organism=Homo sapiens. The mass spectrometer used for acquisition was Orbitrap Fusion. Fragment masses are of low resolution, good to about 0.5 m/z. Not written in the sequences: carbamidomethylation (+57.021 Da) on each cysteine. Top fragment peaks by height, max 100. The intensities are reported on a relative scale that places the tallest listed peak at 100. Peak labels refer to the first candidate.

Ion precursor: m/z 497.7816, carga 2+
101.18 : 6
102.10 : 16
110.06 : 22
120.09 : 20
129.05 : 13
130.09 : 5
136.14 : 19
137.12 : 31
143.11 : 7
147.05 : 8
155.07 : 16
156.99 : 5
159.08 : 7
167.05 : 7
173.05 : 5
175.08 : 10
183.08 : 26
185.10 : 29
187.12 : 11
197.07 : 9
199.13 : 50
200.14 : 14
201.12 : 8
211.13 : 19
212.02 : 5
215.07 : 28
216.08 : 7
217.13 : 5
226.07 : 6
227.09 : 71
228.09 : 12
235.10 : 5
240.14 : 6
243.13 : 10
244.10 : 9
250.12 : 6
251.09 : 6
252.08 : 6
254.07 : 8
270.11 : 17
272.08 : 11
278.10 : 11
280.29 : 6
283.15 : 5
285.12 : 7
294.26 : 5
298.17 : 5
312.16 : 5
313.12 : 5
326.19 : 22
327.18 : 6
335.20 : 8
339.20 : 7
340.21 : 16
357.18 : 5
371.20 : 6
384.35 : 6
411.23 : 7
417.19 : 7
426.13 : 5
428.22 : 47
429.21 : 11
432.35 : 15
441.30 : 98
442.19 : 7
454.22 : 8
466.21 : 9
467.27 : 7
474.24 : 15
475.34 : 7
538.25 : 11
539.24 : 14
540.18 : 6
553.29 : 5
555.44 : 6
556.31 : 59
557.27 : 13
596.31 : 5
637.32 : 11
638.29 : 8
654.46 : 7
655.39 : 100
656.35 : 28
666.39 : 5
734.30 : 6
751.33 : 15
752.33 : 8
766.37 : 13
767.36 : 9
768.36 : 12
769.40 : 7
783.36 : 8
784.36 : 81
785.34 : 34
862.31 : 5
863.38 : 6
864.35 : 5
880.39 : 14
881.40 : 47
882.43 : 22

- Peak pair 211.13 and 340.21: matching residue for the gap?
  A gap of 129.08 fits glutamate (E), residue mass 129.04.

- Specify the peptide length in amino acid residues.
  It contains 9 residues.

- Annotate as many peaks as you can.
  y1 185.10
y2 272.08
y3 371.20
y4 428.22
y5 556.31
y6 655.39
y7 784.36
y8 881.40
y8 2+ 441.30
b2 211.13
b3 340.21
y5-H2O 538.25
y6-H2O 637.32
y7-H2O 766.37
y8-H2O 863.38
a2 183.08
a3 312.16
a6 596.31
y4 isotope 429.21
y5 isotope 557.27
y6 isotope 656.35
y7 isotope 785.34
y8 isotope 882.43

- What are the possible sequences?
  #1 LPEVQGVSR(+10.01), 0.99